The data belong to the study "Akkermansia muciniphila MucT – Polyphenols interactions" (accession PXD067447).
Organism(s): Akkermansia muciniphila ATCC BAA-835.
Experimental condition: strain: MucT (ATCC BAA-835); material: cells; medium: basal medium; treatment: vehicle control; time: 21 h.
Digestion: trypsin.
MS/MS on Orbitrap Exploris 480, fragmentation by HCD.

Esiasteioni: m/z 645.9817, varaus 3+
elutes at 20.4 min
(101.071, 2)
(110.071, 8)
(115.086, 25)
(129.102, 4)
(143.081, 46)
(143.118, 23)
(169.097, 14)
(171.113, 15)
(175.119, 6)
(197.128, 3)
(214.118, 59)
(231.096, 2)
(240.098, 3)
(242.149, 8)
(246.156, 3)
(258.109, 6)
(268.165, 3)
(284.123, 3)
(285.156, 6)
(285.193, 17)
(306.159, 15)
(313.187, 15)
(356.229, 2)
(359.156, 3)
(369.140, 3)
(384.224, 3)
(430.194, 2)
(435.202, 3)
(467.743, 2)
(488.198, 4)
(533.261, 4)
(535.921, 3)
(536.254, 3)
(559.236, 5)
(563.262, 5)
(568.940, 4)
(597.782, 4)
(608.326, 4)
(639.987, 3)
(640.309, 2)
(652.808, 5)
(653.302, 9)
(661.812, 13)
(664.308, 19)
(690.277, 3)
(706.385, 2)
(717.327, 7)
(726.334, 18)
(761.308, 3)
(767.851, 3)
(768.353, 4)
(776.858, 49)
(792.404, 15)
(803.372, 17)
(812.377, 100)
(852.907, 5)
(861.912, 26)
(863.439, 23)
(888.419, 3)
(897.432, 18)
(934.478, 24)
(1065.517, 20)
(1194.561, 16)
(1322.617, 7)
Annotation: 101.071 -> Imm-Q; 115.086 -> a2; 143.081 -> b2; 143.118 -> internal-AV-CO; 171.113 -> internal-AV; 175.119 -> y1; 214.118 -> b3; 231.096 -> internal-TE; 240.098 -> internal-EQ-H2O; 242.149 -> internal-AAV; 258.109 -> internal-EQ; 285.193 -> a4; 306.159 -> y2; 313.187 -> b4; 356.229 -> a5; 359.156 -> internal-TEQ; 384.224 -> b5; 430.194 -> internal-ATEQ; 435.202 -> y3; 467.743 -> y8++; 488.198 -> internal-TEQE; 533.261 -> y9++; 563.262 -> y4; 597.782 -> y10++; 640.309 -> p-NH3+++; 652.808 -> y11-H2O++; 653.302 -> y11-NH3++; 661.812 -> y11++; 664.308 -> y5; 717.327 -> y12-H2O++; 726.334 -> y12++; 767.851 -> y13-H2O++; 768.353 -> y13-H2O++ isotope; 776.858 -> y13++; 792.404 -> y6; 803.372 -> y14-H2O++; 812.377 -> y14++; 852.907 -> y15-H2O++; 861.912 -> y15++; 863.439 -> y7; 888.419 -> y16-H2O++; 897.432 -> y16++; 934.478 -> y8; 1065.517 -> y9; 1194.561 -> y10; 1322.617 -> y11
Peptide call: AAAVATEQEMAAKTQEMR [0.99]
Modifications: none; Elemental formula: C78H134N24O29S2; Error: +2.2 ppm; Intensity explained: 90%; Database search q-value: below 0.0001; Protein's organism: Akkermansia muciniphila; Stretches of unproven order: none